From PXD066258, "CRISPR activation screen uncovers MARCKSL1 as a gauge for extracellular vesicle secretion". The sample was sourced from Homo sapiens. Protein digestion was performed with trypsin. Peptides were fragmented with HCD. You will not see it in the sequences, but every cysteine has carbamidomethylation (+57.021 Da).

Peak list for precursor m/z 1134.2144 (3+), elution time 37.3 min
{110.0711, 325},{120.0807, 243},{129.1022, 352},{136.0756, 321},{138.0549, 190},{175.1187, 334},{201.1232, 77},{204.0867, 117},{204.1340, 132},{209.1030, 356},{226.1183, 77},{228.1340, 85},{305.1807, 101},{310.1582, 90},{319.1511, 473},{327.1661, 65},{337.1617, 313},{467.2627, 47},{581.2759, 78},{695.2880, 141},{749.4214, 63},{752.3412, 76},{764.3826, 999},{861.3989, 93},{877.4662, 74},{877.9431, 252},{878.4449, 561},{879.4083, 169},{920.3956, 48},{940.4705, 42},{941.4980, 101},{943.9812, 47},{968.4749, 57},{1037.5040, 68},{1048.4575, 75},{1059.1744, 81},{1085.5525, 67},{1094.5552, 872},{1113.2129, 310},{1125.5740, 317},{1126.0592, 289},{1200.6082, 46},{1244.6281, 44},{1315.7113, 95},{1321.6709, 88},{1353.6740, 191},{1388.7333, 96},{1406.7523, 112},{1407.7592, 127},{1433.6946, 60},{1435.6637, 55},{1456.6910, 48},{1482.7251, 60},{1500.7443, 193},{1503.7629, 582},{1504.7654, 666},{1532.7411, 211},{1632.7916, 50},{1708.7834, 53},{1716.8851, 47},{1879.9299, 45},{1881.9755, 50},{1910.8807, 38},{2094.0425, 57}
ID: HAQPTCPGAQLCTVYYASLN(+0.98)FRDIM(+15.99)LATGK
Match probability: 60%
Measured neutral mass: 3399.621 Da
Peak identities:
{110.0711, 325} <imm(H)>,{120.0807, 243} <imm(F)>,{129.1022, 352} <y1-H2O>,{136.0756, 321} <imm(Y)>,{138.0549, 190} <unassigned>,{175.1187, 334} <unassigned>,{201.1232, 77} <unassigned>,{204.0867, 117} <unassigned>,{204.1340, 132} <y2>,{209.1030, 356} <b2>,{226.1183, 77} <int(PGA)>,{228.1340, 85} <unassigned>,{305.1807, 101} <y3>,{310.1582, 90} <y6-NH3^2>,{319.1511, 473} <b3-H2O>,{327.1661, 65} <int(QPT)>,{337.1617, 313} <b3>,{467.2627, 47} <int(PGAQL)>,{581.2759, 78} <b11^2>,{695.2880, 141} <b6>,{749.4214, 63} <y7>,{752.3412, 76} <b14-H2O^2>,{764.3826, 999} <unassigned>,{861.3989, 93} <unassigned>,{877.4662, 74} <unassigned>,{877.9431, 252} <unassigned>,{878.4449, 561} <unassigned>,{879.4083, 169} <unassigned>,{920.3956, 48} <b9>,{940.4705, 42} <y16^2>,{941.4980, 101} <unassigned>,{943.9812, 47} <unassigned>,{968.4749, 57} <unassigned>,{1037.5040, 68} <unassigned>,{1048.4575, 75} <b10>,{1059.1744, 81} <unassigned>,{1085.5525, 67} <unassigned>,{1094.5552, 872} <unassigned>,{1113.2129, 310} <unassigned>,{1125.5740, 317} <unassigned>,{1126.0592, 289} <unassigned>,{1200.6082, 46} <unassigned>,{1244.6281, 44} <unassigned>,{1315.7113, 95} <unassigned>,{1321.6709, 88} <y24-CH4SO^2>,{1353.6740, 191} <y24^2>,{1388.7333, 96} <unassigned>,{1406.7523, 112} <unassigned>,{1407.7592, 127} <unassigned>,{1433.6946, 60} <y25^2>,{1435.6637, 55} <unassigned>,{1456.6910, 48} <unassigned>,{1482.7251, 60} <unassigned>,{1500.7443, 193} <unassigned>,{1503.7629, 582} <unassigned>,{1504.7654, 666} <unassigned>,{1532.7411, 211} <y27^2>,{1632.7916, 50} <unassigned>,{1708.7834, 53} <unassigned>,{1716.8851, 47} <y15>,{1879.9299, 45} <y16>,{1881.9755, 50} <unassigned>,{1910.8807, 38} <unassigned>,{2094.0425, 57} <unassigned>